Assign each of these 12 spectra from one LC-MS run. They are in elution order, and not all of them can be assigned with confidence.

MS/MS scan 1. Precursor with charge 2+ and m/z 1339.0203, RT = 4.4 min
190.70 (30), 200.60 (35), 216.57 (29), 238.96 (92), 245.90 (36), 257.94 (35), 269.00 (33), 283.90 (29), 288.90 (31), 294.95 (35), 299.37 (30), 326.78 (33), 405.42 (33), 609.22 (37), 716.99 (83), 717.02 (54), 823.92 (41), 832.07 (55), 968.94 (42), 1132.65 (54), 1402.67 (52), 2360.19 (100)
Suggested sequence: no peptide assigned

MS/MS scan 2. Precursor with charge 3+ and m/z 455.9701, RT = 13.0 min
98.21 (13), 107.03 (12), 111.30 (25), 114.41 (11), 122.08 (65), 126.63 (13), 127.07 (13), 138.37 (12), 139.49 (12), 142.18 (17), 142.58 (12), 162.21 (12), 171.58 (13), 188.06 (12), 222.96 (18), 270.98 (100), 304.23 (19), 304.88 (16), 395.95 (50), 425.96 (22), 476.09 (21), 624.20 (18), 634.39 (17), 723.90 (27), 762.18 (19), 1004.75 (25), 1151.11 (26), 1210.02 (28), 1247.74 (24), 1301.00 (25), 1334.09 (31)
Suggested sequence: no peptide assigned

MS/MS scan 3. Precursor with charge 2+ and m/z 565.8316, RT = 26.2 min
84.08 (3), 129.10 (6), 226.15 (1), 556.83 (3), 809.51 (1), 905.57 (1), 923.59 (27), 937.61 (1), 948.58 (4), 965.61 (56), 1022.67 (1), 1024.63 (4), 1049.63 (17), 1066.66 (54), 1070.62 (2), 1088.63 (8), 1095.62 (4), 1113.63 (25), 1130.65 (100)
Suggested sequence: VINGRIRRM[Oxidation]
Probability correct: 0.75
Fragment matches:
p+: 1130.65
b8+: 965.61
b8-NH3+: 948.58
p-H2O++: 556.83
b7+: 809.51
a8+: 937.61

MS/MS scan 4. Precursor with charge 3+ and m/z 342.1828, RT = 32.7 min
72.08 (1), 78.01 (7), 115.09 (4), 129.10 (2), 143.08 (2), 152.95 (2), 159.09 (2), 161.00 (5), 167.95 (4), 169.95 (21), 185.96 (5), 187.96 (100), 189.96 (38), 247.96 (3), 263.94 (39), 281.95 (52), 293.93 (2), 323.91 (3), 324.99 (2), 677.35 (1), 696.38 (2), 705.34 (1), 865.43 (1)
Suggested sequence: AAWGKVGGHAA
Probability correct: 0.60
Fragment matches:
a2+: 115.09
immonium W: 159.09
y8+: 696.38
b2+: 143.08
immonium V: 72.08
y9-NH3+: 865.43

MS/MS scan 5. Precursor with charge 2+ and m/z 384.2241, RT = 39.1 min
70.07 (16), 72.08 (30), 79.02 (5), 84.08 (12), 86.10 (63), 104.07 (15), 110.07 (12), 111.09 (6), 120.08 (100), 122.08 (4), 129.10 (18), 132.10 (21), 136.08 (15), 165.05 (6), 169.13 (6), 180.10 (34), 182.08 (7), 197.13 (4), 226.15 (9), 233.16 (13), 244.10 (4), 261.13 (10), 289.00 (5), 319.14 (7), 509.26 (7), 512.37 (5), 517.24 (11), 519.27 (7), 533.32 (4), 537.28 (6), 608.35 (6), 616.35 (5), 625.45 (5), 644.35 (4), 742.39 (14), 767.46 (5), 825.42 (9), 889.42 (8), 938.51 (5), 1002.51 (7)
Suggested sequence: AAAHSVVL
Probability correct: 0.35
Alternative assignments: AHTAGVVL 0.05
Another sequence also explains some of the peaks.
Fragment matches (top candidate):
immonium L/I: 86.10
immonium V: 72.08
y1+: 132.10
immonium H: 110.07
b6-H2O+: 519.27
b6+: 537.28

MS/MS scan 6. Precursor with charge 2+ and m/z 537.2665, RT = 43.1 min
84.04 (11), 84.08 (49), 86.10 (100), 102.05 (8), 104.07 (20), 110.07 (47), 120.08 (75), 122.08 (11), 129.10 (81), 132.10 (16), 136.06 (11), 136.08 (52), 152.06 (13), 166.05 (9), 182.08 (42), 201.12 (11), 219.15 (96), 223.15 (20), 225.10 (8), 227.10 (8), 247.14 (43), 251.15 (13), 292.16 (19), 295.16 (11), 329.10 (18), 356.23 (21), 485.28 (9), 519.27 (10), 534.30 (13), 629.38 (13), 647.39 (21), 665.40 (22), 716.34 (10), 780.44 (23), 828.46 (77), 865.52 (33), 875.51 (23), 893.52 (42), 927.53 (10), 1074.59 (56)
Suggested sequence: unknown
Several fragments fit a peptide of similar m/z: FVYKGGKIY, 2+, precursor 537.80. Ions: y1+ 182.08, b2+ 247.14, y2+ 295.16, y6+ 665.40, b7+ 780.44, y7+ 828.46, b8+ 893.52, y8+ 927.53

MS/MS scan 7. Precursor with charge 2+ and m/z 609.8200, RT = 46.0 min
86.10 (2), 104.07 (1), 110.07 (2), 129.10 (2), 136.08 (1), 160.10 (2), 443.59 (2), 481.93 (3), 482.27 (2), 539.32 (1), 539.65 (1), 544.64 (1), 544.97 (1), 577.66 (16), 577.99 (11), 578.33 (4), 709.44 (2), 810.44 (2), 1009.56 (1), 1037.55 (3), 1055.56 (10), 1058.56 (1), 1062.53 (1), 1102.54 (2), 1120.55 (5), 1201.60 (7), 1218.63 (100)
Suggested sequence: unknown

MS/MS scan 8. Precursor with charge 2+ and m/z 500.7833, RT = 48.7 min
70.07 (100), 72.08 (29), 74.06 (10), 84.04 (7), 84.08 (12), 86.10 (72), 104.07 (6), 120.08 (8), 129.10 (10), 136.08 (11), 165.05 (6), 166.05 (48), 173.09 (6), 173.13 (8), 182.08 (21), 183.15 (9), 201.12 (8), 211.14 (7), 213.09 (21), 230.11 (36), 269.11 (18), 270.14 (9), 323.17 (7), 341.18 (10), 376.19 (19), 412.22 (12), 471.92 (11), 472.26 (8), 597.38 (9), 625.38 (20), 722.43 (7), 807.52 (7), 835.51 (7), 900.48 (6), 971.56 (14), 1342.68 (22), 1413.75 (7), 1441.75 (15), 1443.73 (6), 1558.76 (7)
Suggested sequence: NAARVLPIM[Oxidation]
Probability correct: 0.90
Mods: oxidation on M9 | Calculated monoisotopic mass: 999.5535 Da | Error: -1.5 ppm | Explained intensity: 51% | Protein match: Serine/threonine-protein phosphatase 2A 56 kDa regulatory subunit delta isoform (PPP2R5D, Q14738)
Fragment matches:
immonium P: 70.07
immonium L/I: 86.10
y1+: 166.05
immonium V: 72.08
b6+: 625.38
y3+: 376.19
a6+: 597.38
internal LP-CO: 183.15
internal LP: 211.14
b8+: 835.51
a8+: 807.52
b7+: 722.43

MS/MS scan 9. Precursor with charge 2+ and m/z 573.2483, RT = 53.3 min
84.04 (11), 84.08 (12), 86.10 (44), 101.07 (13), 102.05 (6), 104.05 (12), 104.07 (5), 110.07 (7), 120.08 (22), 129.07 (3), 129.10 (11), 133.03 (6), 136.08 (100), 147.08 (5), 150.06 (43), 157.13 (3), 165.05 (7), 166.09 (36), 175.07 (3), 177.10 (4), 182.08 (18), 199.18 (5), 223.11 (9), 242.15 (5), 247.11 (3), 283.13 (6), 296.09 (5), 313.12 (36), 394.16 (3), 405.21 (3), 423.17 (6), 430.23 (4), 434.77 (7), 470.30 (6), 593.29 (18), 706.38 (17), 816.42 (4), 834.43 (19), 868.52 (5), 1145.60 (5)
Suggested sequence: unknown

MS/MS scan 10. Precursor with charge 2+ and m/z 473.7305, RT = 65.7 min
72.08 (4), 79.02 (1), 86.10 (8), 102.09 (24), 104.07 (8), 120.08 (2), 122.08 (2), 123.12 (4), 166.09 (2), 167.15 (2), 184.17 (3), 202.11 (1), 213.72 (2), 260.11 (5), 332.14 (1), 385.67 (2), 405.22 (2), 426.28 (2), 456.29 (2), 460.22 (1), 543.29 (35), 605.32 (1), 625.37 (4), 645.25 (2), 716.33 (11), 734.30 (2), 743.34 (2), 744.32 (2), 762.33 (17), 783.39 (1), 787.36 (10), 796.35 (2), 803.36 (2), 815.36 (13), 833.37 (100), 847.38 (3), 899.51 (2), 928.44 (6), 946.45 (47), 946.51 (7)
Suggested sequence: unknown

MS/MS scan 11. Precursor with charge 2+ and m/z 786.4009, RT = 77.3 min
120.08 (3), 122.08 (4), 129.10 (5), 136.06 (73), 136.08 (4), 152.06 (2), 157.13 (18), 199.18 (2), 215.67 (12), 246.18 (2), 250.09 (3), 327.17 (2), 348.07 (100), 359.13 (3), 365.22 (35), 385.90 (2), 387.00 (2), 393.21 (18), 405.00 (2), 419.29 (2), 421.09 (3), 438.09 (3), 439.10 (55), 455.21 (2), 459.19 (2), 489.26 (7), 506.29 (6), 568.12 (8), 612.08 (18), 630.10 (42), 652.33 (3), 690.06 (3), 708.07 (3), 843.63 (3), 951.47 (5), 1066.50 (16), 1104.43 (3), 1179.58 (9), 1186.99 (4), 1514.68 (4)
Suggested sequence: [Gln->pyro-Glu]-QPAIIDGELYNEVK
Probability correct: 0.90
Mods: cyclisation to pyroglutamate on the N-terminus | Calculated monoisotopic mass: 1570.7879 Da | Error: -0.4 ppm | Explained intensity: 22% | Protein match: Nuclear migration protein nudC (NUDC, Q9Y266)
Fragment matches:
a4+: 365.22
b4+: 393.21
y9+: 1066.50
y10+: 1179.58
y4+: 489.26
b5+: 506.29
y8+: 951.47
y1-H2O+: 129.10
immonium Y: 136.08
y5+: 652.33
y2+: 246.18

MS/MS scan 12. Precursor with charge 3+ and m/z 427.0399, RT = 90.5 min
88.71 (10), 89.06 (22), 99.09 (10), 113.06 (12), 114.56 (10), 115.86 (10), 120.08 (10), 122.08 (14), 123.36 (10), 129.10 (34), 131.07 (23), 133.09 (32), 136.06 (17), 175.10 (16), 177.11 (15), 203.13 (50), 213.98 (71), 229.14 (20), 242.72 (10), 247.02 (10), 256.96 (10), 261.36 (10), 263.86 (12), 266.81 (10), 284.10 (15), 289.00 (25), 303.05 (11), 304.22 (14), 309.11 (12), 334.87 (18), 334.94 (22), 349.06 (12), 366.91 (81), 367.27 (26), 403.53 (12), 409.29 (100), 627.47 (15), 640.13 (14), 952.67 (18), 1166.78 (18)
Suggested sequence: no peptide assigned

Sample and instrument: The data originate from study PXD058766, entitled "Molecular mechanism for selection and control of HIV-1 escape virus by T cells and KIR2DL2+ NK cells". Species listed for the study: Homo sapiens and Human immunodeficiency virus 1. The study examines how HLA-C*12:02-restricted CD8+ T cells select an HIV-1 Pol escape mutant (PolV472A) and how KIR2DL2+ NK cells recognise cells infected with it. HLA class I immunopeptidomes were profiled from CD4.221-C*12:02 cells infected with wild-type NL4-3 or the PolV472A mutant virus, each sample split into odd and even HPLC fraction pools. The sample: strain: CD4.221-C*12:02; material: B lymphoblastoid cells; treatment: HIV-1 NL4-3 infection; genotype: virus wild type; time: 3 days post infection; extract: HLA class I peptides (W6/32 immunoprecipitation); fraction: odd fraction pool. Protease: none. Mass spectrometer used: Q Exactive HF.